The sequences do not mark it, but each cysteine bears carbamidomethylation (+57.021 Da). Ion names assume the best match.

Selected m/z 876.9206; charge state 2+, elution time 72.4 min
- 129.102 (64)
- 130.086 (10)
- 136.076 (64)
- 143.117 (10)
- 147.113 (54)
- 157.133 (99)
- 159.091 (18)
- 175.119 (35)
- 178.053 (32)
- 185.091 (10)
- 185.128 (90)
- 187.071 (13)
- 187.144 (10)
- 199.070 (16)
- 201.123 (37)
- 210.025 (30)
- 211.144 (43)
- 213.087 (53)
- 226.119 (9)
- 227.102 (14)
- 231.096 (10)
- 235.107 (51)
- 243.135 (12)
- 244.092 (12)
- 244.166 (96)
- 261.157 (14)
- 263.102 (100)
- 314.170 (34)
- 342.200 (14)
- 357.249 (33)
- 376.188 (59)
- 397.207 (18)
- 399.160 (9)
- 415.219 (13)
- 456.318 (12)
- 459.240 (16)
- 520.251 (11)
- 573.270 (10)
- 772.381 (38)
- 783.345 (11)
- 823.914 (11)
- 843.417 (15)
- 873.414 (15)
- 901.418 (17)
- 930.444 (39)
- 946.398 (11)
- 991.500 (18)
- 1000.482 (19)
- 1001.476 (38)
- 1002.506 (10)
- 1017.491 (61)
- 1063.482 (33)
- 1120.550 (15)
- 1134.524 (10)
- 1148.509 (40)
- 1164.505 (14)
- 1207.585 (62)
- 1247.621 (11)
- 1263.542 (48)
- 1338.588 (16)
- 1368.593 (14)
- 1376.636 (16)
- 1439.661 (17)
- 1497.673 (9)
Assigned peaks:
y(1)-H2O: 129.102
y(1)-NH3: 130.086
y(1): 147.113
a(2): 157.133
b(2): 185.128
y(2): 244.166
b(3): 314.170
y(3): 357.249
b(4)-H2O: 397.207
b(4): 415.219
y(4): 456.318
y(9): 991.500
y(10): 1120.550
y(11): 1207.585
y(13): 1439.661
Best candidate: AIETMSEDGTFDVLPK [very strong, 99%]
Chemical formula: C76H121N17O28S
Monoisotopic mass: 1751.8288 Da
Precursor mass error: -1.2 ppm
Share of listed intensity explained: 35%
Bond coverage: 10 of 15
Neutral mass: 1751.827 Da

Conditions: enzyme=trypsin. Which instrument? Q Exactive HF.